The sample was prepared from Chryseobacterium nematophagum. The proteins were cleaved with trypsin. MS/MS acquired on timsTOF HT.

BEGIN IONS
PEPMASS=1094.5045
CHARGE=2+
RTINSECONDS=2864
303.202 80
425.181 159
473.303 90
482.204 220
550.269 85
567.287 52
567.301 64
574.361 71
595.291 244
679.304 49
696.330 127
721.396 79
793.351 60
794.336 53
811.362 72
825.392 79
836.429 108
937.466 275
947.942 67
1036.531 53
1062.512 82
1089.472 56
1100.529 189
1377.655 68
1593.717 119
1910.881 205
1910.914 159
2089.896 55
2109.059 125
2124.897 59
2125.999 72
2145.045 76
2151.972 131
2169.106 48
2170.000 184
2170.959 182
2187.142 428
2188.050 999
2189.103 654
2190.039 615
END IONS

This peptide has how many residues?
It has 19 residues.

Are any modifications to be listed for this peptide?
Yes, namely oxidation on M13.

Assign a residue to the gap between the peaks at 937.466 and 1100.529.
A residue mass of 163.063, that of tyrosine (Y), matches the observed gap of 163.063.

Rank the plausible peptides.
1) NYFGITDNYYTDM(+15.99)TGLVGK: 0.99

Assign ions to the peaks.
mz,ion
303.202,y_3
425.181,b_3
473.303,y_5
482.204,b_4
574.361,y_6
595.291,b_5
679.304,b_6-NH3
696.330,b_6
721.396,y_7
793.351,b_7-H2O
794.336,b_7-NH3
811.362,b_7
836.429,y_8
937.466,y_9
1036.531,y_10-CH4SO
1100.529,y_10
1377.655,y_12
1593.717,y_14
1910.881,y_17

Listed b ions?
b3, b4, b5, b6 and b7.

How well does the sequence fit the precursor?
Theory gives m/z 1094.4988; the error is then +5.2 ppm.

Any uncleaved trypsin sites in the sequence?
No missed sites.